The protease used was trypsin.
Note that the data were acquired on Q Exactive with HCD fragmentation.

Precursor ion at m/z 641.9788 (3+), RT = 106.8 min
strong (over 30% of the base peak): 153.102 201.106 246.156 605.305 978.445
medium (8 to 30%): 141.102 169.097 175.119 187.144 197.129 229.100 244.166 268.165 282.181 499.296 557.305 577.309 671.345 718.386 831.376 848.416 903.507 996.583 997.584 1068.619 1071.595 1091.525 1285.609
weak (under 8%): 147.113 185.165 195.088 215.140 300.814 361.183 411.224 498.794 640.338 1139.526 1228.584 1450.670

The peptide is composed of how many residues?
It contains 17 residues.

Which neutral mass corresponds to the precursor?
A neutral mass of 1922.915 Da follows from (m/z − 1.00728) × 3.

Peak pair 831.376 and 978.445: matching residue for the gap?
The observed gap, 147.069, agrees with the residue mass of phenylalanine (F), 147.068.

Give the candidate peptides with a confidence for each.
PMPALEGHIFC(+57.02)NPVDAR - 99%

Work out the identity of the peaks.
141.102 PA-CO internal, 169.097 PA internal, 175.119 y1, 195.088 GH internal, 197.129 PV internal, 201.106 a2, 229.100 b2, 246.156 y2, 282.181 PAL internal, 361.183 y3, 411.224 PALE internal, 557.305 y5, 605.305 PALEGH internal, 671.345 y6, 831.376 y7, 848.416 y15++, 978.445 y8, 1091.525 y9, 1228.584 y10, 1285.609 y11